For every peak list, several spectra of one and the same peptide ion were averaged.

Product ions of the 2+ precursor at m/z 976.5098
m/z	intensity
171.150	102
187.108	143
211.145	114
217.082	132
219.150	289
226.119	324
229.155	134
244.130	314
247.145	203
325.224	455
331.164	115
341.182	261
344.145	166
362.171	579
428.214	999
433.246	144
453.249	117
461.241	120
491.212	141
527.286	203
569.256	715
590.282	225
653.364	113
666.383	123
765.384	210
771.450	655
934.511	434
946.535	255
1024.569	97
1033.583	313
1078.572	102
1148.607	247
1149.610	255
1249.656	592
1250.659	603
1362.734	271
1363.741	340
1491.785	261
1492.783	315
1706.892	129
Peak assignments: 771.450 y7 | 934.511 y8 | 1033.583 y9 | 1148.607 y10 | 1249.656 y11 | 1362.734 y12 | 1491.785 y13 | 247.145 b2 | 362.171 b3 | 461.241 b4 | 590.282 b5 | 187.108 y2-NH3 | 219.150 a2 | 433.246 a4 | 344.145 int. DVE | 1149.610 y10 iso1 | 1250.659 y11 iso1 | 1363.741 y12 iso1 | 1492.783 y13 iso1
Putative IDs: {"FVDVEITDVYPNSLRGK": "99%"}
Modifications: none; Chemical formula: C88H138N22O28; Share of listed intensity explained: 54%; Cleavages seen: 9 of 16; Organism: Escherichia coli; Residues whose order the peaks leave open: F1-V2, P11-K17

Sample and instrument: The origin of the sample is Escherichia coli. Frag. method: HCD.